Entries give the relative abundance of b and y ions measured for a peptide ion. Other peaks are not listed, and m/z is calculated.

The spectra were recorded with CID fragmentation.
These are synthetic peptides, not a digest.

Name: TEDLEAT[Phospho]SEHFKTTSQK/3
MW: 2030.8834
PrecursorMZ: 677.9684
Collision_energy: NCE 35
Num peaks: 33
231.098 340 b(2)
232.129 50 y(4)^2
275.171 20 y(2)
282.653 20 y(5)^2
346.124 559 b(3)
346.701 140 y(6)^2
362.203 20 y(3)
459.209 240 b(4)
463.251 30 y(4)
488.764 120 y(8)^2
553.285 180 y(9)^2
564.299 130 y(5)
588.251 460 b(5)
596.801 50 y(10)^2
597.222 40 b(10)^2
659.288 200 b(6)
687.308 70 y(11)^2
692.394 40 y(6)
722.827 659 y(12)^2
734.803 20 b(12)^2
787.348 669 y(13)^2
835.851 30 b(14)^2
839.462 40 y(7)
840.302 20 b(7)
843.890 869 y(14)^2
879.367 30 b(15)^2
901.404 999 y(15)^2
927.334 20 b(8)
943.396 40 b(16)^2
965.925 50 y(16)^2
976.521 30 y(8)
1056.377 10 b(9)
1105.564 20 y(9)

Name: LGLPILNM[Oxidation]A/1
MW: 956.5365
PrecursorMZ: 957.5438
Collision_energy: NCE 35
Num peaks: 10
351.133 40 y(3)
381.250 30 b(4)
464.217 130 y(4)
494.334 150 b(5)
577.301 10 y(5)
607.418 220 b(6)
674.354 999 y(6)
721.461 80 b(7)
787.438 170 y(7)
868.496 160 b(8)

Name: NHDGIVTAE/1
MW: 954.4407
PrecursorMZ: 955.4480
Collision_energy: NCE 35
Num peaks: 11
367.136 40 b(3)
419.214 20 y(4)
424.158 80 b(4)
532.298 20 y(5)
537.242 599 b(5)
589.319 20 y(6)
636.310 999 b(6)
704.346 110 y(7)
737.358 390 b(7)
808.395 909 b(8)
841.405 90 y(8)

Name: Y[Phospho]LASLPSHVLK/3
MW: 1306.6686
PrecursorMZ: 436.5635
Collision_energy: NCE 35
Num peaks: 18
147.113 20 y(1)
260.197 20 y(2)
292.182 10 y(5)^2
340.708 300 y(6)^2
357.121 250 b(2)
359.265 40 y(3)
397.250 150 y(7)^2
428.158 410 b(3)
476.285 999 y(9)^2
496.324 10 y(4)
515.190 30 b(4)
524.747 10 b(9)^2
532.827 30 y(10)^2
581.289 20 b(10)^2
583.356 20 y(5)
628.274 40 b(5)
680.409 80 y(6)
725.327 20 b(6)

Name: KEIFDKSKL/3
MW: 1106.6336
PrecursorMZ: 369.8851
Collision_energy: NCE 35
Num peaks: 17
132.102 51 y(1)
238.166 190 y(4)^2
258.145 13 b(2)
260.197 13 y(2)
295.679 38 y(5)^2
317.166 13 b(5)^2
347.229 139 y(3)
424.729 25 b(7)^2
425.755 139 y(7)^2
475.324 51 y(4)
488.777 999 b(8)^2
490.277 493 y(8)^2
518.297 13 b(4)
590.351 38 y(5)
633.324 25 b(5)
737.419 51 y(6)
848.451 13 b(7)

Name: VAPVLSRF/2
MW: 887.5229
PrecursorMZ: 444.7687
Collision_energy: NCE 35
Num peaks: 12
166.086 30 y(1)
171.113 20 b(2)
359.716 999 y(6)^2
362.229 30 b(7)^2
367.234 20 b(4)
395.235 30 y(7)^2
409.219 30 y(3)
480.318 20 b(5)
522.303 30 y(4)
718.425 80 y(6)
723.451 50 b(7)
789.462 20 y(7)

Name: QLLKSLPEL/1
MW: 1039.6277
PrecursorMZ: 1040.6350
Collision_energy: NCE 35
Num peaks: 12
355.234 140 b(3)
358.197 40 y(3)
471.281 30 y(4)
483.329 70 b(4)
558.313 20 y(5)
570.361 40 b(5)
683.445 999 b(6)
686.408 120 y(6)
780.498 70 b(7)
799.492 130 y(7)
909.540 420 b(8)
912.576 10 y(8)

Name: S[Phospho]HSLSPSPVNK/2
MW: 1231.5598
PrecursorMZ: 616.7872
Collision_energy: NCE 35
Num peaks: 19
261.156 120 y(2)
272.658 10 y(5)^2
305.065 250 b(2)
360.224 10 y(3)
392.097 130 b(3)
457.277 360 y(4)
486.713 20 b(9)^2
505.181 370 b(4)
533.288 100 y(10)^2
544.309 100 y(5)
592.213 390 b(5)
641.362 889 y(6)
689.265 20 b(6)
728.394 999 y(7)
776.297 90 b(7)
841.478 290 y(8)
928.510 529 y(9)
972.419 120 b(9)
1086.462 110 b(10)

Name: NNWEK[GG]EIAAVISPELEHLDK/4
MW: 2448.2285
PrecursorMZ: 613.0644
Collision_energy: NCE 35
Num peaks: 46
229.093 40 b(2)
262.140 10 y(2)
327.506 10 y(8)^3
356.517 10 y(9)^3
375.224 10 y(3)
393.680 10 b(5)^2
415.172 70 b(3)
427.235 40 y(11)^3
442.230 20 y(7)^2
450.914 30 y(12)^3
458.201 30 b(6)^2
474.593 80 y(13)^3
490.756 140 y(8)^2
512.283 100 y(4)
514.743 250 b(7)^2
534.272 260 y(9)^2
544.215 90 b(4)
550.262 300 b(8)^2
555.302 30 y(15)^3
585.781 220 b(9)^2
590.814 859 y(10)^2
635.315 180 b(10)^2
636.014 100 y(16)^3
640.348 330 y(11)^2
641.325 340 y(5)
675.867 999 y(12)^2
679.028 80 y(17)^3
691.857 70 b(11)^2
692.345 40 b(17)^3
711.385 729 y(13)^2
730.039 20 b(18)^3
735.373 60 b(12)^2
741.055 370 y(18)^3
754.409 20 y(6)
767.927 140 y(14)^2
779.069 30 y(19)^3
783.899 20 b(13)^2
786.353 40 b(5)
832.449 60 y(15)^2
883.452 10 y(7)
915.396 90 b(6)
980.505 70 y(8)
1028.480 40 b(7)
1067.537 60 y(9)
1099.517 10 b(8)
1170.554 20 b(9)

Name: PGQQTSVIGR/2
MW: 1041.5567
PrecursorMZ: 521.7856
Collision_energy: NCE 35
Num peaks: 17
175.119 30 y(1)
232.140 90 y(2)
283.140 130 b(3)
345.224 150 y(3)
380.719 20 y(7)^2
411.199 110 b(4)
444.293 120 y(4)
473.259 30 y(9)^2
512.246 999 b(5)
531.325 140 y(5)
632.373 260 y(6)
698.347 30 b(7)
760.431 200 y(7)
811.431 40 b(8)
868.452 30 b(9)
888.490 40 y(8)
945.511 120 y(9)

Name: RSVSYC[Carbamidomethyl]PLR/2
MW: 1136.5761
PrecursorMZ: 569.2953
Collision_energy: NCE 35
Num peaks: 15
175.119 261 y(1)
343.209 43 b(3)
377.171 87 b(6)^2
385.256 174 y(3)
425.697 43 b(7)^2
430.241 87 b(4)
482.239 87 b(8)^2
545.286 304 y(4)
593.304 217 b(5)
708.350 174 y(5)
753.335 999 b(6)
795.382 304 y(6)
894.450 348 y(7)
963.472 912 b(8)
981.482 825 y(8)

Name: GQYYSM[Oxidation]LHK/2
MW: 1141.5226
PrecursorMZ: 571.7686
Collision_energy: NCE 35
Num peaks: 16
186.087 247 b(2)
284.172 79 y(2)
349.151 281 b(3)
397.256 101 y(3)
479.229 786 y(7)^2
498.716 56 b(8)^2
512.214 90 b(4)
543.258 236 y(8)^2
544.291 213 y(4)
599.246 34 b(5)
631.323 573 y(5)
746.281 45 b(6)
794.387 887 y(6)
859.365 67 b(7)
957.450 999 y(7)
996.424 281 b(8)

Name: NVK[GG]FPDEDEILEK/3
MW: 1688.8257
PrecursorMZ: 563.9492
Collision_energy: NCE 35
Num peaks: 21
214.119 90 b(2)
276.155 10 y(2)
389.239 30 y(3)
408.206 10 b(6)^2
438.221 10 y(7)^2
456.257 70 b(3)
472.727 20 b(7)^2
502.324 30 y(4)
530.241 20 b(8)^2
544.261 170 y(9)^2
594.762 10 b(9)^2
603.325 40 b(4)
617.796 210 y(10)^2
631.366 30 y(5)
651.304 20 b(10)^2
738.864 999 y(11)^2
746.393 120 y(6)
788.399 40 y(12)^2
815.405 10 b(6)
875.436 30 y(7)
1087.515 30 y(9)